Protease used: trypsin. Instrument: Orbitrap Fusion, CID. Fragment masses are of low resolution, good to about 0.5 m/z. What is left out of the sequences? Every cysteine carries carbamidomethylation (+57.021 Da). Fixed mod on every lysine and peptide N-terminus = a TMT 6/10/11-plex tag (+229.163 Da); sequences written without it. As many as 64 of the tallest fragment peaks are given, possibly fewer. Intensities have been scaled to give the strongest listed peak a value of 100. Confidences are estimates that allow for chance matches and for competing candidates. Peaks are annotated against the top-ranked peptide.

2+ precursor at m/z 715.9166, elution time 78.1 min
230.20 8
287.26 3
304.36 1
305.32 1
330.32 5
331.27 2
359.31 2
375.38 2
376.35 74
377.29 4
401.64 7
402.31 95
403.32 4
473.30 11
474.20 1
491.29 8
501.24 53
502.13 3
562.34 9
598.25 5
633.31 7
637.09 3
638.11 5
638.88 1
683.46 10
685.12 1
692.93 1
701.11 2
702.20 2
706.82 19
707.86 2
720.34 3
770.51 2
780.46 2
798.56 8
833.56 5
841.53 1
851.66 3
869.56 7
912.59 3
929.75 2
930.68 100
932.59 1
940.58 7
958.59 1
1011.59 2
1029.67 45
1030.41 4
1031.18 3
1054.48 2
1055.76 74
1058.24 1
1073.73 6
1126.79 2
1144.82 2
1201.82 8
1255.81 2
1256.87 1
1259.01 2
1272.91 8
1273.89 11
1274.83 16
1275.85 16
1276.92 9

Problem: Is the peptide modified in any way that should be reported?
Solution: No.

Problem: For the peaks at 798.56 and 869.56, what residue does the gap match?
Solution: The separation is 71.00, consistent with alanine (A) at residue mass 71.04.

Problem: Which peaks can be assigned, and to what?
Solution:
376.35  y1
491.29  y2
562.34  y3
633.31  y4
720.34  y5
833.56  y6
930.68  y7
1029.67  y8
1144.82  y9
287.26  b1
402.31  b2
501.24  b3
598.25  b4
798.56  b6
869.56  b7
940.58  b8
1055.76  b9
359.31  y1-NH3
851.66  b7-H2O
683.46  a5
770.51  a6
473.30  a3 or y2-H2O
706.82  parent-H2O++
377.29  y1 isotope
403.32  b2 isotope
502.13  b3 isotope

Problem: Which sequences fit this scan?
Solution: {"GDVPLSAADK": "99%"}

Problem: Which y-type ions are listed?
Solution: y1, y2, y3, y4, y5, y6, y7, y8 and y9.